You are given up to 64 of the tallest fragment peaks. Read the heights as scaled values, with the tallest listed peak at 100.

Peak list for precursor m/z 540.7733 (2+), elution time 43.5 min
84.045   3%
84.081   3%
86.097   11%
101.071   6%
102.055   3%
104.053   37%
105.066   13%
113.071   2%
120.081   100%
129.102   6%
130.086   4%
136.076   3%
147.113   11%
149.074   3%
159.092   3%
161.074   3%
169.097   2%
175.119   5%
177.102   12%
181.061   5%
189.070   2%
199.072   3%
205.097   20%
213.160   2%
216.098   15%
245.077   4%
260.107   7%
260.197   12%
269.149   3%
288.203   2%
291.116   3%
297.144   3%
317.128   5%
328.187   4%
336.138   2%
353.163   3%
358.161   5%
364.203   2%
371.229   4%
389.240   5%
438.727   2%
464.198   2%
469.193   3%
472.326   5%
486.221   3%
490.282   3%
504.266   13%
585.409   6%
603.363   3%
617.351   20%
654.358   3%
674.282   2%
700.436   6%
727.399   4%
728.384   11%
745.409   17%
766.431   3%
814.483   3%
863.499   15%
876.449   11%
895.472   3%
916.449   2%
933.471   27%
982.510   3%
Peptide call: FGMQIDELK - 99%
Elemental formula: C48H77N11O15S | Calculated monoisotopic mass: 1079.5321 Da | Precursor mass error: -0.1 ppm | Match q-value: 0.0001 | From protein: Glycogen operon protein GlgX (glgX, P73608) | Protein's organism: Synechocystis sp. | Precursor neutral mass: 1079.532 Da
Identified fragments:
84.045 → E-H2O immonium
84.081 → K-NH3 immonium
86.097 → L/I immonium
101.071 → Q immonium
102.055 → E immonium
104.053 → M immonium
120.081 → F immonium
129.102 → y1-H2O
130.086 → y1-NH3
147.113 → y1
161.074 → int(GM-CO)
177.102 → a2
189.070 → int(GM)
205.097 → b2
245.077 → int(DE)
260.107 → int(MQ)
260.197 → y2
317.128 → int(GMQ)
336.138 → b3
358.161 → int(IDE)
364.203 → y6-H2O²⁺
371.229 → y3-H2O
389.240 → y3
438.727 → y7²⁺
464.198 → b4
486.221 → int(QIDE)
504.266 → y4
617.351 → y5
727.399 → y6-H2O
728.384 → y6-NH3
745.409 → y6
876.449 → y7
916.449 → y8-NH3
933.471 → y8

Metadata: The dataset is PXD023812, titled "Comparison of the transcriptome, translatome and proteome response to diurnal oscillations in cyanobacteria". The biological material was derived from Synechocystis sp. PCC 6803 substr. GT-I. The protease here was trypsin. Fragment spectra were generated by HCD and measured on Q Exactive HF.